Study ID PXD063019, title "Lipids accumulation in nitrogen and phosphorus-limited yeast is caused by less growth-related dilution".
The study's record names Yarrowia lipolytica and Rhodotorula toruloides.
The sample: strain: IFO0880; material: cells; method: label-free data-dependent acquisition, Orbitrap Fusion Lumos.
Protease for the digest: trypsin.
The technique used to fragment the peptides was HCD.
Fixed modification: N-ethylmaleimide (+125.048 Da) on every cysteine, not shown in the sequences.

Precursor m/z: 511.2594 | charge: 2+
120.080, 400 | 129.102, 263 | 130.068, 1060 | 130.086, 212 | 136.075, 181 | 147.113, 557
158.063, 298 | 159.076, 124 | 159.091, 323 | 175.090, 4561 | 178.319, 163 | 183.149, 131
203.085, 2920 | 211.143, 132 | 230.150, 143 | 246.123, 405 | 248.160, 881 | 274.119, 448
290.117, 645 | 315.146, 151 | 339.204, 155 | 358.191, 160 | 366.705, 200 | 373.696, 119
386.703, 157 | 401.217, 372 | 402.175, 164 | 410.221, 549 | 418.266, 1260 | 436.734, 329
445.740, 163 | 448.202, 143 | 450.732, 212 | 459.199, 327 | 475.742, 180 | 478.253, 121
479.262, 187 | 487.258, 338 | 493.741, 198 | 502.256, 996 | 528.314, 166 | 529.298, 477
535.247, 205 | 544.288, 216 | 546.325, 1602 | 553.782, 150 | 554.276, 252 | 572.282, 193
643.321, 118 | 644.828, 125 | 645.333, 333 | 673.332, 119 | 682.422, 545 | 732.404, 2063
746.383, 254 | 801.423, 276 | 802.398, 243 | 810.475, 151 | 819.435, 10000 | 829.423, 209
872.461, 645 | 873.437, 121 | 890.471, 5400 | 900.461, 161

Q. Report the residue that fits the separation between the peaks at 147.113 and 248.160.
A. Gap 101.047: threonine (T), residue mass 101.048.

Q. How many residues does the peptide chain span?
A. 9 residues in total.

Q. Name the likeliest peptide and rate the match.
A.
1. MASWQGITK | 99%

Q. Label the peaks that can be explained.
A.
ion	m/z
y1	147.113
y2	248.160
y4	418.266
y5	546.325
y6	732.404
y6++	366.705
y7	819.435
y7++	410.221
y8	890.471
y8++	445.740
b2	203.085
b3	290.117
y1-H2O	129.102
y1-NH3	130.086
y2-H2O	230.150
y5-H2O	528.314
y5-NH3	529.298
y6-NH3++	358.191
y7-H2O	801.423
y7-H2O++	401.217
y8-H2O	872.461
y8-H2O++	436.734
a2	175.090
prec-H2O++	502.256
internal-AS	159.076
internal-SW-CO	246.123
internal-SW	274.119
internal-WQ	315.146
internal-SWQ	402.175
internal-SWQG	459.199
immonium W	159.091

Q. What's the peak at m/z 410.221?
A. Assignment for m/z 410.221: y7++, i.e. the last 7 residues (SWQGITK), charge 2+.

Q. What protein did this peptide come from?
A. tRNA pseudouridine(55) synthase (RHTO0S_02e04676g, A0A061APH0, Rhodotorula toruloides), residues 129 to 137; the same sequence is also encoded elsewhere (other genes: 1).

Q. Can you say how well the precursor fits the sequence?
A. Taking 511.2604 as the calculated m/z, the error equals -2.0 ppm.

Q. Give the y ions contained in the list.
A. y1, y2, y4, y5, y6, y7 and y8.